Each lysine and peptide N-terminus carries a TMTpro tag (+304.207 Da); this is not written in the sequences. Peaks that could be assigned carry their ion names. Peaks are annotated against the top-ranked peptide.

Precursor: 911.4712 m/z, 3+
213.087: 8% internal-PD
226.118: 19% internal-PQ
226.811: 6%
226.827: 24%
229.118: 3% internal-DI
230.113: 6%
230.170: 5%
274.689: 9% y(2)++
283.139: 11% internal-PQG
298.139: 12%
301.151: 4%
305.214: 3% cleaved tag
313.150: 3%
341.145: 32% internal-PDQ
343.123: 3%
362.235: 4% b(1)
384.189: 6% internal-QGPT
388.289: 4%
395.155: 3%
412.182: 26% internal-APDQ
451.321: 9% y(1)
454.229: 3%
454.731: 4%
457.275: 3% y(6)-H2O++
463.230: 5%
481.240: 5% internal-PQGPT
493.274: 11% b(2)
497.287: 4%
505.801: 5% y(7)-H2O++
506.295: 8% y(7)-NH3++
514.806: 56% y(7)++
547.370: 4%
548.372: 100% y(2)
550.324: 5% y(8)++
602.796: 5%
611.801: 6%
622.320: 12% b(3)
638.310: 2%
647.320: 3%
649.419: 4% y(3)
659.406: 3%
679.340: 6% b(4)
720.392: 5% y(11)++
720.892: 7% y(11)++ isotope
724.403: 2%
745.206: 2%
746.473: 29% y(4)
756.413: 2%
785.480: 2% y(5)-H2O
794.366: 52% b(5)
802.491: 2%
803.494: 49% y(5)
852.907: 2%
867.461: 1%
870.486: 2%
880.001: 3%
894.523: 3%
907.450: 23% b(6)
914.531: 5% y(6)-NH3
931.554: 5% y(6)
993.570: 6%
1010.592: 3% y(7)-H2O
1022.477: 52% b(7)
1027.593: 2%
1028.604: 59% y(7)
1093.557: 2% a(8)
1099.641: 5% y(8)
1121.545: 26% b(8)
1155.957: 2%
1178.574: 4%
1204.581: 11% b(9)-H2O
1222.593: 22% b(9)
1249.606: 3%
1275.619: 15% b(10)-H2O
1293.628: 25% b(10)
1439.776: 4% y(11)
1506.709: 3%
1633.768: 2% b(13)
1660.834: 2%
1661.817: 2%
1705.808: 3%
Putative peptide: GMEGDIDVTAPDQAPQGPTPK - very strong, 99%
Modifications: only the fixed ones
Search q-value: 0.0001
Source protein: Osmotically inducible protein OsmC (yhfA, Q6MNU5)
Location: 19-39
Taxon: Bdellovibrio bacteriovorus
Observed mass: 2731.392 Da
Stretches of unproven order: P11-Q13

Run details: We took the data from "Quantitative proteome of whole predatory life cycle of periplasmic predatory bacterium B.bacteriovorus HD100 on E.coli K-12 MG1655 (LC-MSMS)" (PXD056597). Sample: Bdellovibrio bacteriovorus HD100. Sample details: strain: HD100 and K-12 MG1655; material: cell pellet; genotype: wild type; medium: Ca/HEPES buffer. Enzyme: trypsin. Run on Orbitrap Fusion Lumos.